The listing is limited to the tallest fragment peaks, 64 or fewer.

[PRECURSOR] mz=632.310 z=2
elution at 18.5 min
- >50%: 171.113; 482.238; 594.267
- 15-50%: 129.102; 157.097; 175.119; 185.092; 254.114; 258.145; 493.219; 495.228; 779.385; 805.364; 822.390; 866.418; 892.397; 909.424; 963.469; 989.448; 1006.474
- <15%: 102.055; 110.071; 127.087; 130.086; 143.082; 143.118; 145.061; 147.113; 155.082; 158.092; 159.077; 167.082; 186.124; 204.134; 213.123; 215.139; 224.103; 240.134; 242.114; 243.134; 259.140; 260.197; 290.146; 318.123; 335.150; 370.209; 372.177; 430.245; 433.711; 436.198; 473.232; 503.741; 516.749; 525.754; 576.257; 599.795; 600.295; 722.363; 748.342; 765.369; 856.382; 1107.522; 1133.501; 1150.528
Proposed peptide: LGSPSGK(+43.01)TGTC(+57.02)R
Assignment confidence: 65%
Not ruled out: (+43.01)-LGSPSGKTGTC(+57.02)R - 30%
Too few site-determining ions to place the modification firmly.
Taxon: Homo sapiens | Neutral mass: 1262.605 Da
Assigned peaks, assuming the first:
143.118  a2
145.061  GS internal
157.097  SP-CO internal
158.092  y1-NH3
159.077  TG internal
167.082  SP-H2O internal
171.113  b2
175.119  y1
185.092  SP internal
224.103  GSP-H2O internal
240.134  b3-H2O
242.114  GSP internal
258.145  b3
318.123  y2-NH3
335.150  y2
436.198  y3
493.219  y4
495.228  y9-NH3++
503.741  y9++
576.257  y5-H2O
594.267  y5
748.342  y6-NH3
765.369  y6
805.364  y7-NH3
822.390  y7
892.397  y8-NH3
909.424  y8
989.448  y9-NH3
1006.474  y9
1133.501  y11-NH3
1150.528  y11

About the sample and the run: Species: Homo sapiens. The sample: clinical group: histologically normal; time: adult; material: CD4+ T cells; extract: SDS-PAGE gel protein fractionation; method: gel fractionation, LTQ Orbitrap Velos; fraction: 40. Digestion was done with trypsin. Ion dissociation was performed by HCD.